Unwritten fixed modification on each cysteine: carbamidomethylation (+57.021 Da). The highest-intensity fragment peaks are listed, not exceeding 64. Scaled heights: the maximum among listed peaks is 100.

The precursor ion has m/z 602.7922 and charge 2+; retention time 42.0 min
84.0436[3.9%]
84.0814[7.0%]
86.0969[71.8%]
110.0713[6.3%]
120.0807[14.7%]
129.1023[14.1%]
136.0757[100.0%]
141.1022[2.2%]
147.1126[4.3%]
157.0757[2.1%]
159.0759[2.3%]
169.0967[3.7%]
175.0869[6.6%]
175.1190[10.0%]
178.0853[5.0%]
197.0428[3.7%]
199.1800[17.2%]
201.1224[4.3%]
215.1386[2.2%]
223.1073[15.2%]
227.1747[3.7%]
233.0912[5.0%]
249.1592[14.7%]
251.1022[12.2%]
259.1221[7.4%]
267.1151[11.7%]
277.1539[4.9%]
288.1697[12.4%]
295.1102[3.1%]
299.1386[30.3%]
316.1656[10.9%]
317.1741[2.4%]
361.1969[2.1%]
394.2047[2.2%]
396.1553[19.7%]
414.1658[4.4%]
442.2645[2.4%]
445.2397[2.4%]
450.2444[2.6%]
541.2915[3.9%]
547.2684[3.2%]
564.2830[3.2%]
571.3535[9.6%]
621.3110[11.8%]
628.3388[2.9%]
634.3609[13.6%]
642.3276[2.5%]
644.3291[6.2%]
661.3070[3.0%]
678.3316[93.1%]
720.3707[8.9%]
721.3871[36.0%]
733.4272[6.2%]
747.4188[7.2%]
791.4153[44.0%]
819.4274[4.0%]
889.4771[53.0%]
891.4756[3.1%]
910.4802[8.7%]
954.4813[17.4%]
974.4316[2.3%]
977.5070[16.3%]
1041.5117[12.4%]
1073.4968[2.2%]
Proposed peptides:
1) YSYLGGNAFGR - 0.99
Molecular formula: C55H77N15O16
Theoretical neutral mass: 1203.5673 Da
Explained intensity: 56%
Bonds covered: 8 of 10
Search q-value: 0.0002
Organism: Sordaria macrospora
Order taken from the database: A8-G10
Annotated peaks:
175.1190: y(1)
450.2444: y(4)
564.2830: y(5)
621.3110: y(6)
678.3316: y(7)
791.4153: y(8)
954.4813: y(9)
1041.5117: y(10)
251.1022: b(2)
414.1658: b(3)
361.1969: y(3)-H2O
661.3070: y(7)-NH3
233.0912: b(2)-H2O
396.1553: b(3)-H2O
223.1073: a(2)
249.1592: int. YL-CO
277.1539: int. YL
86.0969: L/I immonium
120.0807: F immonium
136.0757: Y immonium

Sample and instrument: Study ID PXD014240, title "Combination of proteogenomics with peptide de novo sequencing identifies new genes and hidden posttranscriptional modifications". The sample derives from Sordaria macrospora. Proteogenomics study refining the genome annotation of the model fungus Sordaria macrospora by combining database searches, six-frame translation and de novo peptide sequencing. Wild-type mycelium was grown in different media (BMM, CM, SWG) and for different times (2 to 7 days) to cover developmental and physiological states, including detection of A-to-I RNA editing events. Sample details: strain: R19027 (wild type); genotype: wild type; genome: PRJNA391581; material: mycelium; time: 7 days; medium: BMM liquid medium; method: trypsin digestion, pH 8. Digestion was done with trypsin.